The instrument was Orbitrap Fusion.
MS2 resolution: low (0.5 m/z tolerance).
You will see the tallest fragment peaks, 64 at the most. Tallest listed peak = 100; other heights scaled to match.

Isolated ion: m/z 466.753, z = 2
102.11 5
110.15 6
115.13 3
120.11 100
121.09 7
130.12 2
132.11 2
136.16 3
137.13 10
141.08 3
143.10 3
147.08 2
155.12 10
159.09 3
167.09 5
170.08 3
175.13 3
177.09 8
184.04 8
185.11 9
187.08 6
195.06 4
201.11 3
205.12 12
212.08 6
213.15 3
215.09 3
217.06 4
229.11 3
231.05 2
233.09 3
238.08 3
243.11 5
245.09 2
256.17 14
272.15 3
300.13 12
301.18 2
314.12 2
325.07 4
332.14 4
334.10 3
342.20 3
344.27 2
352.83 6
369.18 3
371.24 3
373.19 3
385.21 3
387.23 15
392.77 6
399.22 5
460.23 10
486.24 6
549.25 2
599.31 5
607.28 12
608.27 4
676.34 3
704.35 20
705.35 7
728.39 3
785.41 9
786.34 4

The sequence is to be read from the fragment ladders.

At charge 2+, a precursor m/z of 466.753 gives a neutral mass of 931.491 Da.

Here is the y series, read from the C-terminus and starting from water plus a proton (19.018):
y? 155.12: +136.10 = an open gap
y? 256.17: +101.05 = T
y? 387.23: +131.06 = M
y? 486.24: +99.01 = V
y? 599.31: +113.07 = L/I
y? 728.39: +129.08 = E
y? 785.41: +57.02 = G
Between the last y ion and the whole peptide (MH+): 147.09 = F

b ions: N-terminus first, starting mass one proton (1.007):
b2 205.12: +204.11 = a gap consistent with F + G, or G + M(+15.99)
b3 334.10: +128.98 = E

So far the sequence reads FGELVMT(136.10 Da), with masses in place of the unread parts. L is written for L/I.

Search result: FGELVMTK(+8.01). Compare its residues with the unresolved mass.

136.10 = K(+8.01) (calculated 136.109)
The peptide's calculated mass is 931.493 Da.

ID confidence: 0.99
Ions assigned: y(1)-H2O+ at 137.13, y(1)+ at 155.12, a(2)+ at 177.09, b(2)-H2O+ at 187.08, b(2)+ at 205.12, y(2)+ at 256.17, y(5)++ at 300.13, b(3)+ at 334.10, y(3)-H2O+ at 369.18, y(3)+ at 387.23, y(4)+ at 486.24, y(5)+ at 599.31, y(6)+ at 728.39, y(7)+ at 785.41, y(7)+ M+1 at 786.34